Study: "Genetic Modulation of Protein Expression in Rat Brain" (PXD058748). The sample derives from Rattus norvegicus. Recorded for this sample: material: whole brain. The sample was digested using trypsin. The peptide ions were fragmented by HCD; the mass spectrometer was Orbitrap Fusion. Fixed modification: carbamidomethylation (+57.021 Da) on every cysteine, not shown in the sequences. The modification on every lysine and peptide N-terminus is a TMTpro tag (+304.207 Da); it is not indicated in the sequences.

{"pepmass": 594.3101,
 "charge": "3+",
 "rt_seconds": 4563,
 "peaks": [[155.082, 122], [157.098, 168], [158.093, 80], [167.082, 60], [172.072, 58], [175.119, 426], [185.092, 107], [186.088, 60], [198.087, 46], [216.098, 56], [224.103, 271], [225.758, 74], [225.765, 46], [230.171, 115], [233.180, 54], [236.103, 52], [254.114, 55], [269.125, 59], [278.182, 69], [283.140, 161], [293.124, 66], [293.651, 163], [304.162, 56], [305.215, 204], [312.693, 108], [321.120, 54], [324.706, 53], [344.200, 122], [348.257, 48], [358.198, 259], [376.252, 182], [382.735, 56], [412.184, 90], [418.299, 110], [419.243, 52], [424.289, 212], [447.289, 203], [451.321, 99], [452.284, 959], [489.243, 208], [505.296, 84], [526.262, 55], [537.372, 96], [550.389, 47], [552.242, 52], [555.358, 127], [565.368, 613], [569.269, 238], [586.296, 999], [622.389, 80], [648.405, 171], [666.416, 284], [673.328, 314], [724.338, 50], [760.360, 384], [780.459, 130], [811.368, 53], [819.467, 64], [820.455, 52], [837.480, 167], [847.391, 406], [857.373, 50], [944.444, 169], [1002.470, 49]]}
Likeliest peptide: FLTNGPSSSPGQER, probability 99%
Formula: C70[13C]7H122N20[15N]2O26
Bonds covered: 12 of 13
Precursor neutral mass: 1779.908 Da
Fragment matches:
175.119: y1
304.162: y2
489.243: y4
586.296: y5
293.651: y5^2
673.328: y6
760.360: y7
847.391: y8
944.444: y9
452.284: b1
565.368: b2
666.416: b3
780.459: b4
837.480: b5
158.093: y1-NH3
569.269: y5-NH3
648.405: b3-H2O
819.467: b5-H2O
820.455: b5-NH3
424.289: a1
537.372: a2
155.082: int(GP)
157.098: int(PS-CO)
167.082: int(PS-H2O)
172.072: int(NG)
185.092: int(PS)
186.088: int(GQ)
198.087: int(TN-H2O)
216.098: int(TN)
269.125: int(NGP)
283.140: int(PGQ)
412.184: int(PGQE)
305.215: intact tag